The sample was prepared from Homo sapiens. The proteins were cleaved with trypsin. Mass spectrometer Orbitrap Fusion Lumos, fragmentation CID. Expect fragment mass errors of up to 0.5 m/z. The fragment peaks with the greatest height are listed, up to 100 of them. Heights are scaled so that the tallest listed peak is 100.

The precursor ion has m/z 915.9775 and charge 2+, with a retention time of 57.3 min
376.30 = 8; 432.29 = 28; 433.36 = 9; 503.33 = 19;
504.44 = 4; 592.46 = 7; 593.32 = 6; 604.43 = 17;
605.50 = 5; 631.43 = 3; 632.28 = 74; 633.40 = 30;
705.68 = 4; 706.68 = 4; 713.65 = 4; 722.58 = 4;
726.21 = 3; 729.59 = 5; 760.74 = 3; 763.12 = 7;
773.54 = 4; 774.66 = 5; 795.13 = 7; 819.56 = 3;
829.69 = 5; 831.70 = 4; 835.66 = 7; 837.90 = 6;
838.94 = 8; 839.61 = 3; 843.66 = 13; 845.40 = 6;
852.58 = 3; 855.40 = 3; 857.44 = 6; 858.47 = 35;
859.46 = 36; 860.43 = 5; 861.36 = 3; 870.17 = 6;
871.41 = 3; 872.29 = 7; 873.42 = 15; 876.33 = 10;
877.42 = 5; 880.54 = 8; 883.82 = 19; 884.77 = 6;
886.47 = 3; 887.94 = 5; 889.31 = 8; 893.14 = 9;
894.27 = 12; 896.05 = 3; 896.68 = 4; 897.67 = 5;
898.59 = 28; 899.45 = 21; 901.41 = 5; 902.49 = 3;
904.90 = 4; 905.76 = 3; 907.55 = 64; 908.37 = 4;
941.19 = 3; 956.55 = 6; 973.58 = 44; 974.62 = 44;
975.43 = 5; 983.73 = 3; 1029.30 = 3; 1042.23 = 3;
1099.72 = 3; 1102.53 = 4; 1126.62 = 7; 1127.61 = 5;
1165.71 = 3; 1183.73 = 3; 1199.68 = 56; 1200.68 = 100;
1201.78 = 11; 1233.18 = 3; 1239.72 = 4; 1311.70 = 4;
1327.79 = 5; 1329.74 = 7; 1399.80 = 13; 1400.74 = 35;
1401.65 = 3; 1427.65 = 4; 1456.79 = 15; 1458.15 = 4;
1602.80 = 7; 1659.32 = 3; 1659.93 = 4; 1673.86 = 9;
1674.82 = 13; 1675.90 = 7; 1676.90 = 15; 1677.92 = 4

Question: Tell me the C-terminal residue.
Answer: Residue: lysine (K).

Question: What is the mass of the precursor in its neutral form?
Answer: The calculation (m/z − 1.00728) × 2 returns 1829.940 Da.

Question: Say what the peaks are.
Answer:
* 376.30 = y1 +K[+229.1629]
* 592.46 = y3 +SE
* 819.56 = y5 +NL
* 973.58 = y7 +PG
* 1199.68 = y9 +PE
* 1399.80 = y11 +AE
* 432.29 = b2 +[+229.1629]-SD
* 503.33 = b3 +A
* 632.28 = b4 +E
* 858.47 = b6 +PE
* 1126.62 = b9 +PGN
* 1239.72 = b10 +L
* 956.55 = y7-NH3
* 1311.70 = y10-NH3
* 604.43 = a4
* 433.36 = b2 13C
* 504.44 = b3 13C
* 633.40 = b4 13C
* 1127.61 = b9 13C

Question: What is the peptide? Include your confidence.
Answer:
  [+229.1629]-SDAEPEPGNLSEK[+229.1629]	99%

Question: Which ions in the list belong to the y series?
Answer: y1, y3, y5, y7, y9 and y11.